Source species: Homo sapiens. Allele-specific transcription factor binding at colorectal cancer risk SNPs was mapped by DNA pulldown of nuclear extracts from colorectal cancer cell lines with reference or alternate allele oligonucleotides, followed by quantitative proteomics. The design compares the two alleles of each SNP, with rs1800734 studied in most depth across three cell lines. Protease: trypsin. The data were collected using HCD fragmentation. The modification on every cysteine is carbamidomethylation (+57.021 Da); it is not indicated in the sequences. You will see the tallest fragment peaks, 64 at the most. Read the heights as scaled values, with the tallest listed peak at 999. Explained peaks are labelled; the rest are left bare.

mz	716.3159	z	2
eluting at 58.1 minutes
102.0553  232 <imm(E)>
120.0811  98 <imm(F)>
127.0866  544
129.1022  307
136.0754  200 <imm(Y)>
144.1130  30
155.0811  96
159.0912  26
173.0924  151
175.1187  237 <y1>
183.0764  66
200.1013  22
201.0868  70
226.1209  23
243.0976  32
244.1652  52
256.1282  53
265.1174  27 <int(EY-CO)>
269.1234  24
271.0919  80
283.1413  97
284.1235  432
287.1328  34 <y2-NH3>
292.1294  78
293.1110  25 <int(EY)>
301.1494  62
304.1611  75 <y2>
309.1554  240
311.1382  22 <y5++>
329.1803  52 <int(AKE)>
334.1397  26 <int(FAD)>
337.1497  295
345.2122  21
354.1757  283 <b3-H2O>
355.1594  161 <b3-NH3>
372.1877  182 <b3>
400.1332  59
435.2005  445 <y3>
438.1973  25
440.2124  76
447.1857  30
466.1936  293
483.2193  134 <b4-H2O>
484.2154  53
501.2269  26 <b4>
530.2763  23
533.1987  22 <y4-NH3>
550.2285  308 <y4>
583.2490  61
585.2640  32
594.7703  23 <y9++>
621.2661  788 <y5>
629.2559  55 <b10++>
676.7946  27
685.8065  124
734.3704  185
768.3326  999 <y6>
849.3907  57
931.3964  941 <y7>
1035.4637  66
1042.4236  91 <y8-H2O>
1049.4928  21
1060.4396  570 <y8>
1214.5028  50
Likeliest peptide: (carb)-EAKEYFADMER - tentative, 60%; EAK(carb)EYFADMER - doubtful, 35%
The doubt is over which residue is modified.